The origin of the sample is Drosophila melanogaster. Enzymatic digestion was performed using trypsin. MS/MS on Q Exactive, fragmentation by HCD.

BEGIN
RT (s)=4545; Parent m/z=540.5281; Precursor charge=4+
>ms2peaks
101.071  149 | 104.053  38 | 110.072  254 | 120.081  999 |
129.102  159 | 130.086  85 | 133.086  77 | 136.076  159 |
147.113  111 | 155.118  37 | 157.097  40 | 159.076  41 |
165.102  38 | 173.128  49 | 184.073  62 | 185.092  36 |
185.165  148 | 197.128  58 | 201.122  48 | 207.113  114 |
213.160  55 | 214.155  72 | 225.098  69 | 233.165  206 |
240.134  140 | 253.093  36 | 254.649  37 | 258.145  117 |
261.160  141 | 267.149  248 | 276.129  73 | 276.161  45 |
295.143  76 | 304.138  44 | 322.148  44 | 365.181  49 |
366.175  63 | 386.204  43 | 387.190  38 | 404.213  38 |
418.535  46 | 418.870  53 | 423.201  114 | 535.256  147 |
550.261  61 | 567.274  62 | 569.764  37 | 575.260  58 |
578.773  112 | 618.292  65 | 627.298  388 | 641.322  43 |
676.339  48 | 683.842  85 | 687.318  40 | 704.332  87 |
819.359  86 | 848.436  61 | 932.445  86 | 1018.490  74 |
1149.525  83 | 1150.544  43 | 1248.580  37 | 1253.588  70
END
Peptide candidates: {"FFQIGTVLPSHLDHYQEK": "firm, 99%"}
Mods: none
Calculated monoisotopic mass: 2158.0847 Da
Error: -0.7 ppm
Explained intensity: 75%
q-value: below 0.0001
Protein match: RE53401p (Dmel\CG1142, Q8STI6)
Precursor neutral mass: 2158.083 Da
Residues the ladder does not order: I4-V7, Q16-E17
Peak identities: Imm-Q 101.071; Imm-H 110.072; Imm-F 120.081; y1-H2O 129.102; y1-NH3 130.086; Imm-Y 136.076; y1 147.113; int. PS-CO 157.097; int. GT 159.076; int. TV-CO 173.128; int. PS 185.092; int. VL-CO 185.165; int. TV 201.122; int. VL 213.160; int. SH 225.098; int. DH 253.093; y2-H2O 258.145; a2 267.149; b2 295.143; int. PSH-H2O 304.138; int. PSH 322.148; int. HLD 366.175; y3-H2O 386.204; y3-NH3 387.190; y3 404.213; y10+++ 418.535; y10+++ isotope 418.870; b3 423.201; y8++ 535.256; int. PSHLD 550.261; y4 567.274; y9-H2O++ 569.764; y9++ 578.773; y10-H2O++ 618.292; y10++ 627.298; b6-H2O 676.339; y11++ 683.842; y5-NH3 687.318; y5 704.332; y6 819.359; y7 932.445; y10 1253.588